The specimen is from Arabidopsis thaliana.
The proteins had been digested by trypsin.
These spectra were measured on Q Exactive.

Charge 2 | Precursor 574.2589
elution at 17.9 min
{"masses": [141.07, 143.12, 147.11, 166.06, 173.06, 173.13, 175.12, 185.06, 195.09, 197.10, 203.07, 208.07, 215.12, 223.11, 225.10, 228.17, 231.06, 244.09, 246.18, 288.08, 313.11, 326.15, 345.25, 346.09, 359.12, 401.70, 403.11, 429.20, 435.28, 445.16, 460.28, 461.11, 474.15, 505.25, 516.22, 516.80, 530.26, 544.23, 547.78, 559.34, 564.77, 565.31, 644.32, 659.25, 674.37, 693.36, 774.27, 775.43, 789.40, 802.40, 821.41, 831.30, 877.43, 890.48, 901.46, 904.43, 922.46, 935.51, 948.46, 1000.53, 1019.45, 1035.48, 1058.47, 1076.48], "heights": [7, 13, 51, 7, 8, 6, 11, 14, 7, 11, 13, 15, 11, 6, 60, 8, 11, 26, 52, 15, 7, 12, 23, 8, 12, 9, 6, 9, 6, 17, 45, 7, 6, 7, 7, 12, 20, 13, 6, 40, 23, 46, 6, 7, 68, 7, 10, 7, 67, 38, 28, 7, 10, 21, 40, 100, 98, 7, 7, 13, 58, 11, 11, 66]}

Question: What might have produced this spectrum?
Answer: AGDDDDVDVVK
Probability: 99%

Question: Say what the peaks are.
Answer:
* 147.11 = y(1)
* 173.06 = GD internal
* 203.07 = DD-CO internal
* 228.17 = y(2)-H2O
* 231.06 = DD internal
* 244.09 = b(3)
* 246.18 = y(2)
* 288.08 = GDD internal
* 345.25 = y(3)
* 346.09 = DDD internal
* 359.12 = b(4)
* 403.11 = GDDD internal
* 429.20 = DVDV internal
* 445.16 = DDDV internal
* 460.28 = y(4)
* 461.11 = DDDD internal
* 474.15 = b(5)
* 559.34 = y(5)
* 674.37 = y(6)
* 789.40 = y(7)
* 904.43 = y(8)
* 1019.45 = y(9)
* 1058.47 = y(10)-H2O
* 1076.48 = y(10)